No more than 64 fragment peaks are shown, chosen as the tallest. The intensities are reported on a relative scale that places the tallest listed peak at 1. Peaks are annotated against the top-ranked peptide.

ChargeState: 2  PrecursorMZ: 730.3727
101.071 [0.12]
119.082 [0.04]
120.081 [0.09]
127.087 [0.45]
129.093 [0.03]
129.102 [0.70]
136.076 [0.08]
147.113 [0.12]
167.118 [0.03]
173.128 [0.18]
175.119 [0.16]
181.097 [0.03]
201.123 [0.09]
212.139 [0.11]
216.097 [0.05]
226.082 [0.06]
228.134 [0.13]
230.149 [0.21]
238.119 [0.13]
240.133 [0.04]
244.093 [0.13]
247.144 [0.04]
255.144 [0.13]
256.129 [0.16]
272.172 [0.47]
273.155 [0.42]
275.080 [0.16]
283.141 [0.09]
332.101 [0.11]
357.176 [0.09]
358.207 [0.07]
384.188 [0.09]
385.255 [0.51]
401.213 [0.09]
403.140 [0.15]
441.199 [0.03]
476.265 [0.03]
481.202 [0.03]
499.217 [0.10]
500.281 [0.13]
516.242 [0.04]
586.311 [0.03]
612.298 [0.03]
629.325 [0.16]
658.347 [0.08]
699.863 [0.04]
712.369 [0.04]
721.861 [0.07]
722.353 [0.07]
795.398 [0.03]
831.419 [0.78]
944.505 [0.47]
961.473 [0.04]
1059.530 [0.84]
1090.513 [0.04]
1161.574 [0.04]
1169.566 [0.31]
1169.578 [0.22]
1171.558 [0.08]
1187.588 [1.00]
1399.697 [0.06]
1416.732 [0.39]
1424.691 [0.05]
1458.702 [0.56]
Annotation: imm(Q) at 101.071, y1 at 175.119, internal QD-CO at 216.097, internal QD at 244.093, b2-H2O at 255.144, b2-NH3 at 256.129, y2 at 272.172, b2 at 273.155, b6-NH3++ at 357.176, b3-NH3 at 384.188, y3 at 385.255, b3 at 401.213, b4-NH3 at 499.217, y4 at 500.281, b4 at 516.242, b5-NH3 at 612.298, b5 at 629.325, y11++ at 658.347, prec-NH3++ at 721.861, b7 at 831.419, y8 at 944.505, y9 at 1059.530, y10-H2O at 1169.578, y10 at 1187.588
Shortlist:
#1 [Carbamyl]-TKQDLTTEDIPR (confidence 85%)
Formula: C60H102N18O24
Monoisotopic mass: 1458.7314 Da
Precursor mass error: -0.4 ppm
Intensity explained: 56%
Backbone bonds with an ion: 10 of 11
Taxon: Nematostella vectensis
Observed mass: 1458.731 Da

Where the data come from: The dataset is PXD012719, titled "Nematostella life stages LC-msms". Sample from Nematostella vectensis. Digestion protease: trypsin. Analysis was carried out on Q Exactive. Where isotope peaks gave a fragment's charge, it was converted to its singly charged m/z.